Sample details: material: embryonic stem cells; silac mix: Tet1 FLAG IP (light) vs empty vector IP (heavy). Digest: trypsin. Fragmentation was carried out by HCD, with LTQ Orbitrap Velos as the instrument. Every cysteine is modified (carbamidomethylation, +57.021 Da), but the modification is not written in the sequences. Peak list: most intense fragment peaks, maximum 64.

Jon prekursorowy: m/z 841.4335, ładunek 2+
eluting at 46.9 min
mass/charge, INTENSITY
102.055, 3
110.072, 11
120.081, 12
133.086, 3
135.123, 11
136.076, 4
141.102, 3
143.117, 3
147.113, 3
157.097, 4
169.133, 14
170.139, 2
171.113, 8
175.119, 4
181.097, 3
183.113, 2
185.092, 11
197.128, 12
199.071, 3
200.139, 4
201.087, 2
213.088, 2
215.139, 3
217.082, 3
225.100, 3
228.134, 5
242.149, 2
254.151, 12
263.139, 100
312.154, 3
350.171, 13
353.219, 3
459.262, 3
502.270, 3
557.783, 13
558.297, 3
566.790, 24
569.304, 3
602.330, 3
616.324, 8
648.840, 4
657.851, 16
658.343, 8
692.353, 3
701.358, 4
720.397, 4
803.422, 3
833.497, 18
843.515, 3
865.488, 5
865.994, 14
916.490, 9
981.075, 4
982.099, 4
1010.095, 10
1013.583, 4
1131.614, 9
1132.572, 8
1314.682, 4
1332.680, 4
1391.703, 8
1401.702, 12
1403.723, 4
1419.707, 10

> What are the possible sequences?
{"ESVPRPHLSEVTSPF": "confident, 99%"}

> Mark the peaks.
102.06 [a(1)], 110.07 [H immonium], 120.08 [F immonium], 157.10 [SP-CO internal], 169.13 [VP-CO internal], 185.09 [SP internal], 197.13 [VP internal], 199.07 [b(2)-H2O], 217.08 [b(2)], 263.14 [y(2)], 350.17 [y(3)], 502.27 [b(9)++], 557.78 [b(10)-H2O++], 566.79 [b(10)++], 569.30 [b(5)], 616.32 [b(11)++], 658.34 [b(12)-NH3++], 701.36 [b(13)-H2O++], 803.42 [b(7)], 916.49 [b(8)], 1132.57 [b(10)], 1314.68 [b(12)-H2O], 1332.68 [b(12)], 1401.70 [b(13)-H2O], 1419.71 [b(13)]

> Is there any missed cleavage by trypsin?
Missed sites: 0.

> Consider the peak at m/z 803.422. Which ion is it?
That's b(7) at m/z 803.422, in other words the first 7 residues (ESVPRPH), charge 1+.

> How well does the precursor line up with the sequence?
The error is +3.2 ppm, given a calculated m/z of 841.4308.

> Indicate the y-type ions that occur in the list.
y2 and y3.